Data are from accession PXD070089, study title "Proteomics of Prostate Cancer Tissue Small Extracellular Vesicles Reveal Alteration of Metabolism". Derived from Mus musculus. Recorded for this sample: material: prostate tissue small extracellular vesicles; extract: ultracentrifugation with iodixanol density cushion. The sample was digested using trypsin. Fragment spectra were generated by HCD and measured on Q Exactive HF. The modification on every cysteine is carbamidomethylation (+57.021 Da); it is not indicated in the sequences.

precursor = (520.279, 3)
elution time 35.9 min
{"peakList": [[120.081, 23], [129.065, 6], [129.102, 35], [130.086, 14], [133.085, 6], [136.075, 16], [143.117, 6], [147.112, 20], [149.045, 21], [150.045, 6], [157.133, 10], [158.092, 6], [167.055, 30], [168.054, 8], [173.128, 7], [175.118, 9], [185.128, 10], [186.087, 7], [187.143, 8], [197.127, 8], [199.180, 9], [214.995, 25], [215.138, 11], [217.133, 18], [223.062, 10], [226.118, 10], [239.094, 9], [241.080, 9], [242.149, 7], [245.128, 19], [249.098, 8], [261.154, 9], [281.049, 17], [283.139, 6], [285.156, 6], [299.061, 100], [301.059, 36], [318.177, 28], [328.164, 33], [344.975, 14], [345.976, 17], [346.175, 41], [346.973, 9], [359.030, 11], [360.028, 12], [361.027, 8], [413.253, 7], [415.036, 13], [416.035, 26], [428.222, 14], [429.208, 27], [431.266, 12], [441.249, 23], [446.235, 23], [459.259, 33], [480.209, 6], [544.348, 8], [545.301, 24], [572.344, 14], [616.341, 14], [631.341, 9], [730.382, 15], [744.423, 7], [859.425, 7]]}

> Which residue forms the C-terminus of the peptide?
It is lysine (K).

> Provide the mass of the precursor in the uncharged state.
The neutral mass is 1557.815 Da, from (m/z − 1.00728) × 3.

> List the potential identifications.
PFTILQENAVQGNK
Chance of being right: 99%
Other possibilities: none

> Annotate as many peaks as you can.
147.11: y1
261.15: y2
318.18: y3
446.24: y4
545.30: y5
616.34: y6
730.38: y7
859.43: y8
245.13: b2
346.18: b3
459.26: b4
572.34: b5
129.10: y1-H2O
130.09: y1-NH3
428.22: y4-H2O
429.21: y4-NH3
328.16: b3-H2O
441.25: b4-H2O
217.13: a2
431.27: a4
544.35: a5
285.16: NAV internal
120.08: F immonium

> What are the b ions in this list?
b2, b3, b4 and b5.